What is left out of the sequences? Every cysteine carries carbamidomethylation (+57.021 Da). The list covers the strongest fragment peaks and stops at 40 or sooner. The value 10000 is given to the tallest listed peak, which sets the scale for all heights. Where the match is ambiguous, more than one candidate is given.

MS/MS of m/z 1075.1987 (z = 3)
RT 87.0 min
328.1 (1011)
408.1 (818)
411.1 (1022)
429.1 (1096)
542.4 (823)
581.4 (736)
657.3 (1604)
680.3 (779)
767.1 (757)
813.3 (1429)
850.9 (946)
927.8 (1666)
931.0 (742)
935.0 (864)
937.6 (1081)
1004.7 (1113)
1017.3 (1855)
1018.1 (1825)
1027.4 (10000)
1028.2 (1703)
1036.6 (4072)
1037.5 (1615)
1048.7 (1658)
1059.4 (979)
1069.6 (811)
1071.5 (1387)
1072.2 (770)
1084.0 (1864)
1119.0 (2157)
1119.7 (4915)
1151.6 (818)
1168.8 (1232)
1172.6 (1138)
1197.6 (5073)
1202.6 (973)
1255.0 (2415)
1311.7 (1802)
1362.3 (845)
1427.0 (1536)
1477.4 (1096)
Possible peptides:
#1 SSPTETLDGVALPSYRGDIIN(+0.98)GLTFNEEAR 0.50
#2 SSPTETLDGVALPSYRGDIINGLTFN(+0.98)EEAR 0.35
#3 anything else 0.15
The doubt is over which residue is modified.
Peak labels (first sequence): 680.3 is y_12-H2O^2, 813.3 is b_8-H2O, 935.0 is y_16^2, 1017.3 is y_28^3, 1027.4 is y_18^2, 1036.6 is y_9, 1037.5 is y_9+i, 1069.6 is p-H2O^3, 1084.0 is y_19^2, 1119.0 is y_20^2, 1151.6 is y_10, 1168.8 is y_21^2, 1255.0 is y_23^2

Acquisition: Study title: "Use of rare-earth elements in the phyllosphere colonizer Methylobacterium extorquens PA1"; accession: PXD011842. Taxonomy: Methylorubrum extorquens PA1. Conditions of this sample: strain: PA1; material: bacterial cells. Digestion of the proteins employed trypsin. Instrument: Orbitrap Fusion, HCD. Fragment tolerance: 0.5 m/z.